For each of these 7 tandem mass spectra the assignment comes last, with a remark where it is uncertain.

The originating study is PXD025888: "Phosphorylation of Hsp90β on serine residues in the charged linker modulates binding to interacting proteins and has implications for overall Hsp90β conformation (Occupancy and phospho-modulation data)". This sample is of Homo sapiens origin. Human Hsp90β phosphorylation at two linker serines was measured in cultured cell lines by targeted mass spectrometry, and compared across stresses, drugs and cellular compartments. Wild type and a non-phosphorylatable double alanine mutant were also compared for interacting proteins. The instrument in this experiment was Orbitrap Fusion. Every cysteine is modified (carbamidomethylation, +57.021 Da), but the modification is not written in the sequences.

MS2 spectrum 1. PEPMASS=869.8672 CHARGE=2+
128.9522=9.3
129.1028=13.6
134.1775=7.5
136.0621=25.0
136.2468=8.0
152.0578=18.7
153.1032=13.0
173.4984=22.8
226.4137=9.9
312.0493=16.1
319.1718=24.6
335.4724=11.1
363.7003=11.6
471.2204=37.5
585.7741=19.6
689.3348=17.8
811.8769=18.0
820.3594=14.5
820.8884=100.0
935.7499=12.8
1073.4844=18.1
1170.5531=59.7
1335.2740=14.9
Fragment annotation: no ion series assigned
Possible sequences: no peptide assigned

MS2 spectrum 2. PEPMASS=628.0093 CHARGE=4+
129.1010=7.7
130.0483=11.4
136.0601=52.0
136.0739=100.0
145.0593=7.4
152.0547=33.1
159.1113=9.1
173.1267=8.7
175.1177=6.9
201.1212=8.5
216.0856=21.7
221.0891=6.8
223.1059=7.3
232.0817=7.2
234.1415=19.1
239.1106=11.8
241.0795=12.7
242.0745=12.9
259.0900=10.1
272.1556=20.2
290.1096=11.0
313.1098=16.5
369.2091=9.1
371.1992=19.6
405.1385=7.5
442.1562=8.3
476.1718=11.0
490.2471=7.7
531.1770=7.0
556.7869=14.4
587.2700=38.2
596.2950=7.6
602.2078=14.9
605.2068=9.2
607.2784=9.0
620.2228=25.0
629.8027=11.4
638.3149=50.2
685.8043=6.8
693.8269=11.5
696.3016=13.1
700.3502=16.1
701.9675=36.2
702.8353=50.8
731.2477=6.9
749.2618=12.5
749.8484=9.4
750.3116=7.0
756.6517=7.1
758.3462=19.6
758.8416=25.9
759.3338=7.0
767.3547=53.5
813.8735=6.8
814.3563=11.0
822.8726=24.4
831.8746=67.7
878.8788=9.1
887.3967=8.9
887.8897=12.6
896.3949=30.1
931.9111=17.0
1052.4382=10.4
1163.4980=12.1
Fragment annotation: 129.1010: y1-H2O+, 136.0739: immonium Y, 145.0593: b2+, 173.1267: int(LS-CO), 201.1212: int(LS), 221.0891: int(YG), 234.1415: y2+, 241.0795: int(EE-H2O), 259.0900: int(EE), 290.1096: b3-H2O+, 371.1992: y3+, 556.7869: y9++, 587.2700: y5+, 620.2228: b7-H3PO4+, 629.8027: y10-NH3++, 638.3149: y10++, 693.8269: y11-H2O++, 700.3502: y6+, 702.8353: y11++, 749.2618: b8-H3PO4+, 758.3462: y12-H2O++, 758.8416: y12-NH3++, 759.3338: y12-NH3++ isotope, 767.3547: y12++, 822.8726: y13-H2O++, 831.8746: y13++, 887.3967: y14-H2O++, 887.8897: y14-NH3++, 896.3949: y14++, 931.9111: y15++, 1052.4382: y18-H3PO4++
Possible sequences:
  GSYGS(+79.97)DAEEEEYRQQLSEHSK, likely
  GS(+79.97)YGSDAEEEEYRQQLSEHSK, long shot
Protein: Tight junction protein 2 (TJP2, Q9UDY2)

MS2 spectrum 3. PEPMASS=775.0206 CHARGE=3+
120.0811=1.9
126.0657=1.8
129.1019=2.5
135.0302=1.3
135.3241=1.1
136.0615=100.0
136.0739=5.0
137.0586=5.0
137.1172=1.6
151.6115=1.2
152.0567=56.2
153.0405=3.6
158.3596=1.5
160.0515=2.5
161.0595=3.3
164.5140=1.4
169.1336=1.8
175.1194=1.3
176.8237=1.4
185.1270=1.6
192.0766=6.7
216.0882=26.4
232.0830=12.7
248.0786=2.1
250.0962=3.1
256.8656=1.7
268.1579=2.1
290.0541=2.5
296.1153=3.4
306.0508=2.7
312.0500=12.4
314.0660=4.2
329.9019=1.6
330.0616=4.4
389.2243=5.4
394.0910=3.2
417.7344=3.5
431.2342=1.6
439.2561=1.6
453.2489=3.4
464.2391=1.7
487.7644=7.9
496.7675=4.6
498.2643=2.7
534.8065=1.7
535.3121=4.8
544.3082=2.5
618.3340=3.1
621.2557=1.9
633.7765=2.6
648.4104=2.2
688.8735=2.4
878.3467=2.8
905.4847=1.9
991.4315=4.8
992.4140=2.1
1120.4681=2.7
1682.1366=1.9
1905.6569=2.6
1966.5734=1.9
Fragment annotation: no ion series assigned
Possible sequences: unassigned

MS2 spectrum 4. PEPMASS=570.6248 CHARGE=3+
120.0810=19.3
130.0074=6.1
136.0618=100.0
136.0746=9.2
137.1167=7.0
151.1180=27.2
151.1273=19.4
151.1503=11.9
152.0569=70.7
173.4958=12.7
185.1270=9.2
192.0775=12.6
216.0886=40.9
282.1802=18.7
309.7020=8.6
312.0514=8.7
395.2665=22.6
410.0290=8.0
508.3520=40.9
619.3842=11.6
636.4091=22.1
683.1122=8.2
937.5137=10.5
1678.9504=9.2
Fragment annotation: no ion series assigned
Possible sequences: no confident match

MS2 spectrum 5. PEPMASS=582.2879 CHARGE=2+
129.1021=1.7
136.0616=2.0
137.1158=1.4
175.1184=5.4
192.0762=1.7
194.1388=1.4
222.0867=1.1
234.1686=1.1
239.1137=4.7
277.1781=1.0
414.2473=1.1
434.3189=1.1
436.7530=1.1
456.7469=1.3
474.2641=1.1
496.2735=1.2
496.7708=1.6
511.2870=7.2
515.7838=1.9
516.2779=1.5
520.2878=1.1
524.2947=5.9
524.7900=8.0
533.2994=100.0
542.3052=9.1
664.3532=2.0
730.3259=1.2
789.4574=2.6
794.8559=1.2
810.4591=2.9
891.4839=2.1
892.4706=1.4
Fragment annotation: 175.1184: y1+, 239.1137: b2+, 414.2473: y7-H3PO4++, 496.2735: b4+, 533.2994: prec-H3PO4++, 664.3532: b6-H3PO4+, 891.4839: b8-H3PO4+
Possible sequences:
  THTRVS(+79.97)VQR, very likely
  THT(+79.97)RVSVQR, long shot
Modifications: phosphorylation on S6 | Bonds covered: 3 of 8 | Protein: Small ribosomal subunit protein uS5 (RPS2, P15880)

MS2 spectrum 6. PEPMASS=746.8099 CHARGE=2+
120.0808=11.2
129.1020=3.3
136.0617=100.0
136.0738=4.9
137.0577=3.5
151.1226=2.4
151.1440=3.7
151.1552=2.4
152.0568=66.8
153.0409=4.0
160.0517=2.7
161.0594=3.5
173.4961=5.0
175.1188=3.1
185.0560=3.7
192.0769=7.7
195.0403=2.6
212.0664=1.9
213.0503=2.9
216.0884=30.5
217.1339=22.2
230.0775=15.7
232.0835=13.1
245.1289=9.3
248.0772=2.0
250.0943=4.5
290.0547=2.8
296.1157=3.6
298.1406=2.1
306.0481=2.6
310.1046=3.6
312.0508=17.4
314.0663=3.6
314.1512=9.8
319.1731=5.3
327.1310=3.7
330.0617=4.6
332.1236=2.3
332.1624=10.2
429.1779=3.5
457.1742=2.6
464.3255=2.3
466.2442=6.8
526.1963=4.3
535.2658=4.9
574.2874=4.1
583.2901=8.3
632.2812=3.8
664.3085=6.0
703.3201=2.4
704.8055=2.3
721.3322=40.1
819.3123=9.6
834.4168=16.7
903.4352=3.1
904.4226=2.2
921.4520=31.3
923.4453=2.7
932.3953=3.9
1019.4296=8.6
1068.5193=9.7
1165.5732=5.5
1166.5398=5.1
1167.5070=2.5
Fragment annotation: 120.0808: immonium F, 175.1188: y1+, 212.0664: b2-H2O+, 213.0503: b2-NH3+, 230.0775: b2+, 245.1289: y2-NH3+, 310.1046: b3-NH3+, 314.1512: int(PFS-H2O), 319.1731: y3+, 327.1310: b3+, 332.1624: int(PFS), 457.1742: b4-NH3+, 466.2442: y4+, 535.2658: y5-H3PO4+, 583.2901: y11-H3PO4++, 632.2812: y11++, 664.3085: y6-H3PO4+, 721.3322: y7-H3PO4+, 819.3123: y7+, 834.4168: y8-H3PO4+, 921.4520: y9-H3PO4+, 932.3953: y8+, 1019.4296: y9+, 1068.5193: y10-H3PO4+, 1165.5732: y11-H3PO4+
Possible sequences:
  DNPFSLGES(+79.97)FGSR, near certain
Modifications: phosphorylation on S9 | Bonds covered: 8 of 12 | Protein: ADP-ribosylation factor GTPase-activating protein 2 (ARFGAP2, Q8N6H7)

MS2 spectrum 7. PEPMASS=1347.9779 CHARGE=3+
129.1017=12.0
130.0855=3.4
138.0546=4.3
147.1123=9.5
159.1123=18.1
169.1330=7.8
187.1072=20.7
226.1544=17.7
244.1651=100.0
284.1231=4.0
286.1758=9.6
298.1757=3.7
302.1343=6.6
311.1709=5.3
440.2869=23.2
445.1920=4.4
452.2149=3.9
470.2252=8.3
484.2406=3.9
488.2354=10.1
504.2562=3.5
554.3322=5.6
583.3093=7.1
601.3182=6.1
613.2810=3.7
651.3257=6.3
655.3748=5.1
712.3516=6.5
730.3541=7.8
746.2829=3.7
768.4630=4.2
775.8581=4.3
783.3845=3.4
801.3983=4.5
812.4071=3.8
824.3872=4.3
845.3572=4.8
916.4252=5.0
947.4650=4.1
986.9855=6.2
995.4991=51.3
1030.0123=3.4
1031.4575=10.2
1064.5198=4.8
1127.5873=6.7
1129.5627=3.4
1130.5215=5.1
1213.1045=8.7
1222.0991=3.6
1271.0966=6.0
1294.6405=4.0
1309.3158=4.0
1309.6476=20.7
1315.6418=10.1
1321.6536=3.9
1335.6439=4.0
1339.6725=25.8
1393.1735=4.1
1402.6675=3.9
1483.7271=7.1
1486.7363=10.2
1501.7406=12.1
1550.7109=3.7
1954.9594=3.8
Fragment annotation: 129.1017: y1-H2O+, 130.0855: y1-NH3+, 147.1123: y1+, 159.1123: a2+, 187.1072: b2+, 226.1544: y2-H2O+, 244.1651: y2+, 284.1231: int(VSD-H2O), 286.1758: b3+, 298.1757: int(PLS), 302.1343: int(VSD), 311.1709: int(NPV), 440.2869: y4+, 445.1920: int(SDLE), 470.2252: b5-H2O+, 488.2354: b5+, 504.2562: int(PPATH), 554.3322: y5+, 583.3093: b6-H2O+, 601.3182: b6+, 651.3257: int(PPATHF), 655.3748: y6+, 712.3516: b7-H2O+, 730.3541: b7+, 768.4630: y7+, 783.3845: b8-H2O+, 801.3983: b8+, 812.4071: y14++, 916.4252: b9+, 986.9855: y18-NH3++, 995.4991: y18++, 1030.0123: y19-H3PO4++, 1031.4575: b10+, 1127.5873: y10+, 1130.5215: b11+, 1222.0991: y23-H3PO4++, 1271.0966: y23++, 1315.6418: b13+, 1321.6536: y12-H2O+, 1339.6725: y12+, 1402.6675: b14+, 1483.7271: b15-H2O+, 1486.7363: y13+, 1501.7406: b15+, 1954.9594: b20-H3PO4+
Possible sequences:
  SVVSDLEADDVKGSVPLSSS(+79.97)PPATHFPDETEITNPVPK, very likely
  SVVSDLEADDVKGSVPLS(+79.97)SSPPATHFPDETEITNPVPK, long shot
Modifications: phosphorylation on S20 | Bonds covered: 23 of 37 | Protein: DNA topoisomerase 2-alpha (TOP2A, P11388)